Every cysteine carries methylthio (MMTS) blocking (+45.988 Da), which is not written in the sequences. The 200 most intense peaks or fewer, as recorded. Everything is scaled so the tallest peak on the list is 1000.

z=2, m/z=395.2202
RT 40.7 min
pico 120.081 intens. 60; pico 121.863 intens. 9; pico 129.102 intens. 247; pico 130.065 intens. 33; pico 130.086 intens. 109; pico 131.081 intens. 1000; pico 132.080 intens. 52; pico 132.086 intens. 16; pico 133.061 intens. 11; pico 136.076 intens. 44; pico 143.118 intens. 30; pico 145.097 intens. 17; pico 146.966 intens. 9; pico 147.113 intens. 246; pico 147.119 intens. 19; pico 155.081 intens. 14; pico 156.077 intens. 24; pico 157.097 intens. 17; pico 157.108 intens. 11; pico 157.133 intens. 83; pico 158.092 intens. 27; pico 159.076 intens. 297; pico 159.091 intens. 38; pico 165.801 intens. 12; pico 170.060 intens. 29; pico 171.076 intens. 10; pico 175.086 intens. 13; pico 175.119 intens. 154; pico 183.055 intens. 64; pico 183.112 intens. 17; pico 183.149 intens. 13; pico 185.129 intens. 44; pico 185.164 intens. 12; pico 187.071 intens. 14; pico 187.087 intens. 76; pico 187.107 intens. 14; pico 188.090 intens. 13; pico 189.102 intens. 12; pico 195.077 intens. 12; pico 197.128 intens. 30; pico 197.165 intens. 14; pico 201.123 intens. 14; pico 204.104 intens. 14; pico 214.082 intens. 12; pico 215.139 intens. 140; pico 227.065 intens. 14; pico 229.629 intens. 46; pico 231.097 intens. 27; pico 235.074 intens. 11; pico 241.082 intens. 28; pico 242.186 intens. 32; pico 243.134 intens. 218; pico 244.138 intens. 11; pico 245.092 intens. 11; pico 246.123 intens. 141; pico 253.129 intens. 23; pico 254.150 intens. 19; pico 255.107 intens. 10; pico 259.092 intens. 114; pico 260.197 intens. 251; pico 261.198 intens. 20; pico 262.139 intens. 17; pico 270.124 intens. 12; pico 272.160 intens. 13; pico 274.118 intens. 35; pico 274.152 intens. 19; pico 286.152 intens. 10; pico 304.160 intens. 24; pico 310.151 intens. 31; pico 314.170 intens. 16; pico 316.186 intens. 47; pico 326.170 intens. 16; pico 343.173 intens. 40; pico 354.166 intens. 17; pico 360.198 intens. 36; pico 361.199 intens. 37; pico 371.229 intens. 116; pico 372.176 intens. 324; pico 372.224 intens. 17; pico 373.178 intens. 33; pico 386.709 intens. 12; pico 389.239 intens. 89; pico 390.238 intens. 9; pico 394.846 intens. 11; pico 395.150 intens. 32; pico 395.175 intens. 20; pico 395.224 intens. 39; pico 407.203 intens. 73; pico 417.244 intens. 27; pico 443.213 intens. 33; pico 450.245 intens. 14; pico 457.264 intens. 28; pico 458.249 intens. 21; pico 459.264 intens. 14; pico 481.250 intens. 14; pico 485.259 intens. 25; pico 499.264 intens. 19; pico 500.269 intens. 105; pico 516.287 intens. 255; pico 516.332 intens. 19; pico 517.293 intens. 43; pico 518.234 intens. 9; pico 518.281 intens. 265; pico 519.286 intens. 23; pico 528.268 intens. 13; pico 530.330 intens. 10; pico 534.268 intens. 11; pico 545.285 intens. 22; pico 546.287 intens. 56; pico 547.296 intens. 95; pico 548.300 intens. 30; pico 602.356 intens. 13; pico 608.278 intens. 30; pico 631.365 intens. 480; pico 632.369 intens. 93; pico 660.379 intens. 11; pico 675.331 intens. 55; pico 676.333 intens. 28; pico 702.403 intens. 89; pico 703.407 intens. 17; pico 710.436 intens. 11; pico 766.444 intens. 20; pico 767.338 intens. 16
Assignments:
y1 +K: 147.113
y2 +I: 260.197
y3 +E: 389.239
y4 +E: 518.281
y5 +L: 631.365
y5 2+: 316.186
y6 +A: 702.403
b2 +SA: 159.076
b3 +L: 272.160
y1-H2O: 129.102
y1-NH3: 130.086
y2-H2O: 242.186
y3-H2O: 371.229
y4-H2O: 500.269
b3-H2O: 254.150
a2: 131.081
prec-NH3 2+: 386.709
prec 2+: 395.224
internal AL-CO: 157.133
internal AL: 185.129
internal LE-CO: 215.139
internal EE-CO: 231.097
internal EE-H2O: 241.082
internal LE: 243.134
internal EE: 259.092
internal ALE: 314.170
internal LEE-H2O: 354.166
internal LEE: 372.176
internal ALEE: 443.213
internal LEEI: 485.259
a2 isotope: 132.086
internal LE isotope: 244.138
y2 isotope: 261.198
internal LEE isotope: 373.178
y3 isotope: 390.238
y4 isotope: 519.286
y5 isotope: 632.369
y6 isotope: 703.407
Proposed peptide: SALEEIK 0.95
PTMs: none; Elemental formula: C34H60N8O13; Calculated mass: 788.4280 Da; Explained intensity: 65%; Bond coverage: 6 of 6; Residues whose order the peaks leave open: none

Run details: Species: Marchantia polymorpha. The proteins had been digested by trypsin. MS/MS on Orbitrap Exploris 480, fragmentation by HCD.